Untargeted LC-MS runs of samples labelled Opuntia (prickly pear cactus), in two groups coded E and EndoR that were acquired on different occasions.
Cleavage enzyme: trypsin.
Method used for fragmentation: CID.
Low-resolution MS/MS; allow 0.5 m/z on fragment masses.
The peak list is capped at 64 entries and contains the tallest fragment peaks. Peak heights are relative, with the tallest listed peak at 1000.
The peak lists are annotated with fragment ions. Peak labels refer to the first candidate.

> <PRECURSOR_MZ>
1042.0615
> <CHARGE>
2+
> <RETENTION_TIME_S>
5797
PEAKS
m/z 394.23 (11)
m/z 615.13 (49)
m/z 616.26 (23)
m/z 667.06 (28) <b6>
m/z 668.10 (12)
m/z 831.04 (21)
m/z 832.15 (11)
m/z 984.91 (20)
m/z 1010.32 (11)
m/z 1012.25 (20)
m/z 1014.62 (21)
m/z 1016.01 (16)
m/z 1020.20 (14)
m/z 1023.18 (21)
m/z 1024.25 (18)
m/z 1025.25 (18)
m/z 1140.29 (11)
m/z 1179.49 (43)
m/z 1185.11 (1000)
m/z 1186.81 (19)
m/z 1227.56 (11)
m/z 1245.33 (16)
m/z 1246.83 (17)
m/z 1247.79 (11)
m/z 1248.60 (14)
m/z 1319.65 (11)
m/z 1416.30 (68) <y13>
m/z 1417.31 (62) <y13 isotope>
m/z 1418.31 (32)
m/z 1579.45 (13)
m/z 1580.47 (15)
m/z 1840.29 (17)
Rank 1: VGYIAYPSEVDGFLAQLLK
ID confidence: 60%
Also possible: something unlisted - 40%